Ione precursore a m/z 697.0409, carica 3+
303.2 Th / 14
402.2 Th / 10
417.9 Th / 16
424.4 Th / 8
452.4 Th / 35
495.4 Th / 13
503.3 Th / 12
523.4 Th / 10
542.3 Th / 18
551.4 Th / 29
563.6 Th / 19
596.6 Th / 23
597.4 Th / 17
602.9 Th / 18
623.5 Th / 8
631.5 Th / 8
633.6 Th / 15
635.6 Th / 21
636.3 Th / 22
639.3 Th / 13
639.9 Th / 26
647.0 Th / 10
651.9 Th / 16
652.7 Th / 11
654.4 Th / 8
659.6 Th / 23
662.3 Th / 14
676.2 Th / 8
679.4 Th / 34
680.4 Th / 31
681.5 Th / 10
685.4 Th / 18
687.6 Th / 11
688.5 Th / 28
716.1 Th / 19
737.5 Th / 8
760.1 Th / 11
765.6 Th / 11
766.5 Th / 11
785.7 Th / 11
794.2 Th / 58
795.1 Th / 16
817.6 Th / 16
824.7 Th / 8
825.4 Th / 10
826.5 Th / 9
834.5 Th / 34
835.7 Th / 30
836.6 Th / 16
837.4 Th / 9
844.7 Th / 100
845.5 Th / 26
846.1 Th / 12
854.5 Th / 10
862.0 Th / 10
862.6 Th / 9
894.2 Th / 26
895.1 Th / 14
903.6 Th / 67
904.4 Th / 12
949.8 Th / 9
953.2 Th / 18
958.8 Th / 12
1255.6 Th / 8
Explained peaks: 495.4 is y5; 623.5 is y6 +K; 737.5 is y7 +N; 834.5 is y8 +P; 417.9 is y8 2+; 651.9 is y13 2+; 716.1 is y14 2+ +K; 765.6 is y15 2+ +V; 794.2 is y16 2+ +G; 844.7 is y17 2+ +T; 563.6 is y17 3+; 894.2 is y18 2+ +V; 596.6 is y18 3+; 958.8 is y19 2+ +E; 303.2 is b2 +[+42.0106]-ME; 402.2 is b3 +V; 503.3 is b4 +T; 1255.6 is b12
ID: [+42.0106]-MEVTGVKPGSLNPNKPPGPK, very high
Chemical formula: C92H153N25O28S
Calculated monoisotopic mass: 2088.1038 Da
Error: -1.4 ppm
Intensity explained: 34%
Backbone bonds with an ion: 11 of 19
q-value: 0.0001
From protein: Uncharacterized protein (CHLRE_07g328750v5, A8IHG3)
Protein positions: 1-20
Organism: Chlamydomonas reinhardtii
Precursor neutral mass: 2088.101 Da

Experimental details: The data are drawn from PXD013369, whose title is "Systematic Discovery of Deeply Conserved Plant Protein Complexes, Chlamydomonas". Organism of origin: Chlamydomonas reinhardtii. Recorded for this sample: run type: fraction series; material: whole cells; fraction: 50. Proteolytic enzyme: trypsin. For these spectra the fragmentation method was CID. MS2 resolution: low (0.5 m/z tolerance).